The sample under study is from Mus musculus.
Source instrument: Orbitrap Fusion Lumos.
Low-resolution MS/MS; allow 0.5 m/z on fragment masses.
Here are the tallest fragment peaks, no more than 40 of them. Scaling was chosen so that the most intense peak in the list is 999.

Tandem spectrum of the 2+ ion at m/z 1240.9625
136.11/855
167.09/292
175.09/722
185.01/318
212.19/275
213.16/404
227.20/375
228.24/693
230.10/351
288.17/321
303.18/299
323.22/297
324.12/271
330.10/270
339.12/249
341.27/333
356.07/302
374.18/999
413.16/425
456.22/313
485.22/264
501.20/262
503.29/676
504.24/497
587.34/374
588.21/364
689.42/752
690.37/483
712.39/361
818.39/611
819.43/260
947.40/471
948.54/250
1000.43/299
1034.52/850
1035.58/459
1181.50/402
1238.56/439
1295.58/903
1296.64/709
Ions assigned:
175.09,y1+
303.18,y2+
374.18,y3+
503.29,y4+
689.42,y5+
818.39,y6+
947.40,y7+
1034.52,y8+
1181.50,y9+
1238.56,y10+
1295.58,y11+
485.22,y4-H2O+
213.16,b2-H2O+
456.22,b4-H2O+
819.43,y6+ isotope
948.54,y7+ isotope
1035.58,y8+ isotope
1296.64,y11+ isotope
Call: ETQDSGS(ph)GNDDGGFSEEWEAQR, doubtful, 35%; ETQDS(ph)GSGNDDGGFSEEWEAQR, doubtful, 35%; ET(ph)QDSGSGNDDGGFSEEWEAQR, doubtful, 30%
These differ only in where the modification sits.
Protein match: Presenilin-1 (Psen1, P49769)
Residues: 323-344
Organism: Mus musculus
Precursor neutral mass: 2479.910 Da